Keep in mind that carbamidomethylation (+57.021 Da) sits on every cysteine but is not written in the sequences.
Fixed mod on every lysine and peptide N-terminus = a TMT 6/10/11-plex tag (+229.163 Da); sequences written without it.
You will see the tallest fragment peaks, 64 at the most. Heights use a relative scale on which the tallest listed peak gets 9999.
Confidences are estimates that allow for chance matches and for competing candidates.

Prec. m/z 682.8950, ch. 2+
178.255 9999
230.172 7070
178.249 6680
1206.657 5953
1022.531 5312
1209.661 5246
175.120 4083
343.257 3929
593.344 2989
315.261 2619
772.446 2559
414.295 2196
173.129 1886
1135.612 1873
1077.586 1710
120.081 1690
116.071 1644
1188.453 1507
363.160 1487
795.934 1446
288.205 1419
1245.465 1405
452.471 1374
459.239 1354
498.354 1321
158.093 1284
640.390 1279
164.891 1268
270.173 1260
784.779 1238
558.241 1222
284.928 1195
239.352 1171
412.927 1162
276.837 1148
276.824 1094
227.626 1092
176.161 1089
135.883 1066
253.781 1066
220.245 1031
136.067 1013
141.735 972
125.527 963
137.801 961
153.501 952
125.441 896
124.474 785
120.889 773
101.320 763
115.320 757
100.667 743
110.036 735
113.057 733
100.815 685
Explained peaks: y1 +R at 175.120; y2 +L at 288.205; y5 +FAS at 593.344; y9 at 1022.531; b1 +L at 343.257; b2 +A at 414.295; b5 +QTE at 772.446; b8 +FAS at 1077.586; y1-NH3 at 158.093; a1 at 315.261; F immonium at 120.081; cleaved tag at 230.172
Candidate peptides: {"LAQTEFASLR": "high, 98%"}
PTMs: only the fixed ones | Elemental formula: C58[13C]4H102N15[15N]O18 | Calculated mass: 1363.7663 Da | Precursor error: +6.7 ppm | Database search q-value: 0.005 | Taxon: Desulfitobacterium hafniense | Precursor neutral mass: 1363.775 Da

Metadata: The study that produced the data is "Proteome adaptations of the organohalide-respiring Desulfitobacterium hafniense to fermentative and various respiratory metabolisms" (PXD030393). The sample is from Desulfitobacterium hafniense DCB-2. Experimental condition: strain: DCB-2; material: cells; extract: OFF-Gel peptide fraction; fraction: 08. The proteins underwent trypsin digestion. Instrument: Orbitrap Fusion Lumos (fragmentation by HCD).